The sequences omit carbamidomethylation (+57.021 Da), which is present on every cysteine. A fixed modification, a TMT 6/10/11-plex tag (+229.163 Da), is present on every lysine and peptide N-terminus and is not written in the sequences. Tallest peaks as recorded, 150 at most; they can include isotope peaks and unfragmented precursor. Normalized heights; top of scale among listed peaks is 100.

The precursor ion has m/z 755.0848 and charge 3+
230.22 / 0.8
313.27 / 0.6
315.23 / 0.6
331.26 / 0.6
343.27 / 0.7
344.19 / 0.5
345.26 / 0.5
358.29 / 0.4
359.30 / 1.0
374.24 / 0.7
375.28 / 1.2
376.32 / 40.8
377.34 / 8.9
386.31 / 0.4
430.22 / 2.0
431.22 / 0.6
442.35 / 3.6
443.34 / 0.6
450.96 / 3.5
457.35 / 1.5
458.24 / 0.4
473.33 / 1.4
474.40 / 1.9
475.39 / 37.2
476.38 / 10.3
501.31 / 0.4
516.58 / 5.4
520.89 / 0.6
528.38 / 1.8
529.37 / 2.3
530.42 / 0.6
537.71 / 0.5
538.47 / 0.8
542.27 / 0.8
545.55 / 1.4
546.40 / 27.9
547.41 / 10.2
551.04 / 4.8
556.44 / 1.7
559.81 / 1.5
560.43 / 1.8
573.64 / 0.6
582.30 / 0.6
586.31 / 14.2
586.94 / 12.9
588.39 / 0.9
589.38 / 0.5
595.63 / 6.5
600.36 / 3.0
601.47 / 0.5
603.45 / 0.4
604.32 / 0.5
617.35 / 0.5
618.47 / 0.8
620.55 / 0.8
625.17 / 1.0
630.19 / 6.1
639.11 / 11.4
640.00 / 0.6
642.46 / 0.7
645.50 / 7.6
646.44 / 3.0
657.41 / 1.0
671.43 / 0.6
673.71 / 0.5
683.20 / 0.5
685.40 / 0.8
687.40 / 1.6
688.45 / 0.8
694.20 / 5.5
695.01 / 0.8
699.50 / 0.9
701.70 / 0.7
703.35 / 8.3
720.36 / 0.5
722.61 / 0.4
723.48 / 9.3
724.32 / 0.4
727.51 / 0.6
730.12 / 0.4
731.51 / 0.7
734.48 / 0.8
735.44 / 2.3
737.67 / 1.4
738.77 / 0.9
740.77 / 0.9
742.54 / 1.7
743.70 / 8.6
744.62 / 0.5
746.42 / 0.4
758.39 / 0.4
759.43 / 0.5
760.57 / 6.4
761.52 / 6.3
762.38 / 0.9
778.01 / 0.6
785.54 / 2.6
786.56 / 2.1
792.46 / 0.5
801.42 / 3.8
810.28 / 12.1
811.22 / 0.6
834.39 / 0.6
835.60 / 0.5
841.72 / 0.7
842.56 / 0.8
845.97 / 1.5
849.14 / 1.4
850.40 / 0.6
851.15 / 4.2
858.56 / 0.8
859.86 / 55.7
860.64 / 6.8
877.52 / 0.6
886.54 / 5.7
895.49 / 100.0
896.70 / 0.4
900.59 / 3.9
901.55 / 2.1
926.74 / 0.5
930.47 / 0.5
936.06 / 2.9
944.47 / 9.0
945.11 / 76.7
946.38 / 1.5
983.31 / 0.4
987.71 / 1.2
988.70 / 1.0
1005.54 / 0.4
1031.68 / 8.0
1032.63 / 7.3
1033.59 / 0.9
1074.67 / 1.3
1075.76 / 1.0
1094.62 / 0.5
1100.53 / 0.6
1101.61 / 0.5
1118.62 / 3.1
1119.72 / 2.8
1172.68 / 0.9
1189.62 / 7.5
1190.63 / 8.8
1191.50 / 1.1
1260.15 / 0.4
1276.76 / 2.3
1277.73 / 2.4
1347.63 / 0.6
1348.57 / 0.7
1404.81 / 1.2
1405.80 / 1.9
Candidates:
#1 LVNTQDMSASQVDVAVK (prob. 99%)
Formula: C91[13C]8H169N23[15N]2O32S
Mass error: +1.3 ppm
Cleavages seen: 13 of 16
Protein's organism: Homo sapiens
Residues whose order the peaks leave open: L1-V2, N3-Q5
Matched peaks:
| m/z | ion |
|---|---|
| 376.32 | y1 |
| 475.39 | y2 |
| 546.40 | y3 |
| 645.50 | y4 |
| 760.57 | y5 |
| 442.35 | b2 |
| 785.54 | b5 |
| 900.59 | b6 |
| 1031.68 | b7 |
| 1118.62 | b8 |
| 1189.62 | b9 |
| 595.63 | b9++ |
| 1276.76 | b10 |
| 639.11 | b10++ |
| 703.35 | b11++ |
| 810.28 | b13++ |
| 859.86 | b14++ |
| 944.47 | b16++ |
| 551.04 | b8-H2O++ |
| 586.31 | b9-H2O++ |
| 743.70 | b12-H2O++ |
| 377.34 | y1 M+1 |
| 443.34 | b2 M+1 |
| 476.38 | y2 M+1 |
| 547.41 | y3 M+1 |
| 646.44 | y4 M+1 |
| 901.55 | b6 M+1 |
| 1277.73 | b10 M+1 |

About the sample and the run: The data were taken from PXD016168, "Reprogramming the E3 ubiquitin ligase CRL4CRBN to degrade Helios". The analysed material came from Homo sapiens. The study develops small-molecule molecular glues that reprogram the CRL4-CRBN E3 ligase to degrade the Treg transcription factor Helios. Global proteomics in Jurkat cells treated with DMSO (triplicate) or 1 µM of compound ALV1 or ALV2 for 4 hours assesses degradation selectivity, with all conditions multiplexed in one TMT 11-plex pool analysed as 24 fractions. Sample details: run type: fraction series; strain: Jurkat; material: cells; health: T-cell acute lymphoblastic leukemia cell line; time: 4 hours; tmt channels: vehicle (DMSO) x3, ALV1 1 µM, ALV2 1 µM; fraction: 12. Digestion was done with trypsin. The peptide ions were fragmented by CID; the mass spectrometer was Orbitrap Fusion Lumos. Fragments were measured at unit resolution, so match them within 0.5 m/z.